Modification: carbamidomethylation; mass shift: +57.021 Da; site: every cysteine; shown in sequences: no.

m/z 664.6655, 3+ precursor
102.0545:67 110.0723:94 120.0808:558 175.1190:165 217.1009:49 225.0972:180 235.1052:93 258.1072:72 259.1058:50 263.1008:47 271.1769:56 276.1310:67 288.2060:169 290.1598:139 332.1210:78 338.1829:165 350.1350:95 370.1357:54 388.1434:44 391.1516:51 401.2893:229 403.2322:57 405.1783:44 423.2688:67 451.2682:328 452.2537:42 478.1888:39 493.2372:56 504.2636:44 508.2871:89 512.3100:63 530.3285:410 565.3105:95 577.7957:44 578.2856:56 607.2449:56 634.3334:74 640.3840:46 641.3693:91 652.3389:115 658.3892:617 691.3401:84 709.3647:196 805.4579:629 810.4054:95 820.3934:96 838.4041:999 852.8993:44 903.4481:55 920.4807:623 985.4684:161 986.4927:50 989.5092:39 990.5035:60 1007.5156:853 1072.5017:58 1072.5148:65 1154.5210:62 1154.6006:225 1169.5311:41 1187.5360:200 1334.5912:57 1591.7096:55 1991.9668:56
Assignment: HSLIGGSGEFSDFQEILR, high
Molecular formula: C88H134N24O29
Intensity explained: 90%
Bond coverage: 16 of 17
Order not fixed by the main ion series: H1-S2
Identified fragments: 175.1190: y1, 288.2060: y2, 401.2893: y3, 530.3285: y4, 658.3892: y5, 805.4579: y6, 403.2322: y6 2+, 920.4807: y7, 1007.5156: y8, 504.2636: y8 2+, 1154.6006: y9, 577.7957: y9 2+, 225.0972: b2, 338.1829: b3, 451.2682: b4, 508.2871: b5, 565.3105: b6, 652.3389: b7, 709.3647: b8, 838.4041: b9, 985.4684: b10, 493.2372: b10 2+, 1072.5017: b11, 1187.5360: b12, 1334.5912: b13, 1591.7096: b15, 852.8993: b16 2+, 271.1769: y2-NH3, 512.3100: y4-H2O, 640.3840: y5-H2O, 641.3693: y5-NH3, 903.4481: y7-NH3, 989.5092: y8-H2O, 990.5035: y8-NH3, 634.3334: b7-H2O, 691.3401: b8-H2O, 820.3934: b9-H2O, 1169.5311: b12-H2O, 423.2688: a4, 810.4054: a9, 258.1072: internal QE, 259.1058: internal GGSG, 263.1008: internal DF, 350.1350: internal FSD, 405.1783: internal FQE, 102.0545: E immonium, 110.0723: H immonium, 120.0808: F immonium

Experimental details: The study asks how after-ripening, which reduces grain dormancy, changes phosphosignaling in barley embryos during water imbibition. Freshly harvested and after-ripened half-grains were imbibed for 0, 1, 3 and 10 h, and the phosphoproteomes of the dissected embryos were compared. The proteins had been digested by trypsin. The peptides were measured on TripleTOF 5600.